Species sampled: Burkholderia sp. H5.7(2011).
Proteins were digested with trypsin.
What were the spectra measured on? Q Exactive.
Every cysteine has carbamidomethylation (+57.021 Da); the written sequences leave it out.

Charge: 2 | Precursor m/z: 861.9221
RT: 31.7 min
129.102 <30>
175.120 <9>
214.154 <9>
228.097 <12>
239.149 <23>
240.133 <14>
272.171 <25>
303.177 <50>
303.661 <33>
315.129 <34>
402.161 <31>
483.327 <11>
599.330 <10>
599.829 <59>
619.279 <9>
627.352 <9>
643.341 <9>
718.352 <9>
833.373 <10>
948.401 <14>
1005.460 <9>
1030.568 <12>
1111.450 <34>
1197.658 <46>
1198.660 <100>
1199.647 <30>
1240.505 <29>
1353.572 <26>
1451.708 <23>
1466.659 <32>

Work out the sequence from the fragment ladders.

Converting the precursor at m/z 861.9221 (2+) to neutral mass gives 1721.830 Da.

Series: y; read from: C-terminus; start: water plus a proton (19.018):
y1 175.120: +156.102 = R
y2 303.177: +128.057 = Q
y(n) 619.279: +316.102 = a gap, not read here
y(n) 718.352: +99.073 = V
y(n) 833.373: +115.021 = D
y(n) 948.401: +115.028 = D
y(n) 1111.450: +163.049 = Y
y(n) 1240.505: +129.055 = E
y(n) 1353.572: +113.067 = L/I
y(n) 1466.659: +113.087 = L/I
Remainder from the last y ion to MH+: 256.18 = maybe K + K

Sequence with mass gaps: (256.18 Da)LLEYDDV(316.102 Da)QR. I and L are not distinguished.

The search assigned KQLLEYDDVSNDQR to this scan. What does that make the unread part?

KQ weighs 256.154, for the gap of 256.18.
SND weighs 316.102, for the gap of 316.102.
Peptide mass: 1721.822 Da (calculated).

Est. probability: 99%
Peaks accounted for: 175.120 y1 | 303.177 y2 | 619.279 y5 | 718.352 y6 | 833.373 y7 | 948.401 y8 | 1111.450 y9 | 1240.505 y10 | 1353.572 y11 | 1466.659 y12 | 483.327 b4 | 239.149 b2-H2O | 240.133 b2-NH3